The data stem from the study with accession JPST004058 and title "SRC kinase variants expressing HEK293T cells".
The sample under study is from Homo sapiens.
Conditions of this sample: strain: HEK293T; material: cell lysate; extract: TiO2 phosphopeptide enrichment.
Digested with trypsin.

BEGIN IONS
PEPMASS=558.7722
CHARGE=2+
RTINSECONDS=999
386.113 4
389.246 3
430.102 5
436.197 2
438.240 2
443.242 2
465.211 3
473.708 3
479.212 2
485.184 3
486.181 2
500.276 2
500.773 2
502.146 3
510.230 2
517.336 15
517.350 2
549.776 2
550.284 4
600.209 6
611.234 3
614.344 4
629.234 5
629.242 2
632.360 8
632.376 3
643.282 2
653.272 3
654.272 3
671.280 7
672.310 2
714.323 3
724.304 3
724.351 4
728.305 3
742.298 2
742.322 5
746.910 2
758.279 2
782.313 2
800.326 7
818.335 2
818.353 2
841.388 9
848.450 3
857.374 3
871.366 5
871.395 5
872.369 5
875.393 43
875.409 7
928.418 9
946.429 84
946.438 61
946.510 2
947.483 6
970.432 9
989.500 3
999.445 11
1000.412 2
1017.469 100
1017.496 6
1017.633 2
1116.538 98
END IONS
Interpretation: VAAY[Phospho]DKLEK
Confidence: 99%
Calculated monoisotopic mass: 1115.5264 Da | Error: +3.1 ppm | Intensity explained: 64% | Backbone bonds with an ion: 8 of 8 | Order taken from the database: none
Fragment annotation: {"517.336": "y4", "632.360": "y5", "875.393": "y6", "946.429": "y7", "1017.469": "y8", "485.184": "b4", "600.209": "b5", "728.305": "b6", "841.388": "b7", "970.432": "b8", "928.418": "y7-H2O", "465.211": "y7-NH3^2", "1116.538": "precursor", "386.113": "internal AAY[Phospho]", "430.102": "internal AY[Phospho]D"}